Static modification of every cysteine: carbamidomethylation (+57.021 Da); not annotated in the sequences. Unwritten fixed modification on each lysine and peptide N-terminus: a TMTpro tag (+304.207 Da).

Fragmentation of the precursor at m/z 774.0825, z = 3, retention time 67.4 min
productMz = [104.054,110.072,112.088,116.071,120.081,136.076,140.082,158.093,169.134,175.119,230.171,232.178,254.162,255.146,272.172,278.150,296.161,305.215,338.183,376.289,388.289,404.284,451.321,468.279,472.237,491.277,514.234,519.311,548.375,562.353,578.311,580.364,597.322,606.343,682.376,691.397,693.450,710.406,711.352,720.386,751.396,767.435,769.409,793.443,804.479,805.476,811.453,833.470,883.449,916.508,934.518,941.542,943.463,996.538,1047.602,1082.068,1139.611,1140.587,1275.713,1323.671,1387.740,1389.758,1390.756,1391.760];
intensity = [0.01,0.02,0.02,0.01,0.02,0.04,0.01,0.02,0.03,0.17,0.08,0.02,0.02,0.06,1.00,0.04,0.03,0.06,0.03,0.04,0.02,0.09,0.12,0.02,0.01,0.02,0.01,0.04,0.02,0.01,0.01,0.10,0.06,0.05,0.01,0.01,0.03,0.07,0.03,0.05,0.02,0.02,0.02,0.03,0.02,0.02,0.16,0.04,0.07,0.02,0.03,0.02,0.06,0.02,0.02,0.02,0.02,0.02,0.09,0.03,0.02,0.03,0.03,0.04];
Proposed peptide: YEITPPTMSSSEIEK (almost certain)
Mods: only the fixed ones
Matched intensity: 24%
Backbone bonds with an ion: 7 of 14
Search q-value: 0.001
Protein: (thale cress) hypothetical protein (At2g41380, A0A178VRY6)
Location: 79-93
Precursor neutral mass: 2319.226 Da
Order not shown by the fragments: P5-E12
Annotation:
104.054 → immonium M
136.076 → immonium Y
278.150 → TPP-H2O internal
296.161 → TPP internal
305.215 → intact tag
451.321 → y1
468.279 → b1
514.234 → PPTMS internal
562.353 → y2-H2O
580.364 → y2
597.322 → b2
693.450 → y3
710.406 → b3
793.443 → b4-H2O
804.479 → y4-H2O
811.453 → b4
Apparently also in the isolation window: VSDNITLLDPR, 2+, precursor 773.94. Ions: y1 175.119, y2 272.172, b3 606.343, b4 720.386, b5 833.470, b6 934.518, y8 941.542, b7 1047.602, b9 1275.713

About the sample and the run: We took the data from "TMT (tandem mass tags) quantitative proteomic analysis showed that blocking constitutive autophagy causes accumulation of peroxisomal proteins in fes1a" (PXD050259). The sample originates from Arabidopsis thaliana. Sample details: material: seedlings; medium: MS solid medium. Enzyme: trypsin. Spectra were acquired by HCD fragmentation; the instrument was Q Exactive HF.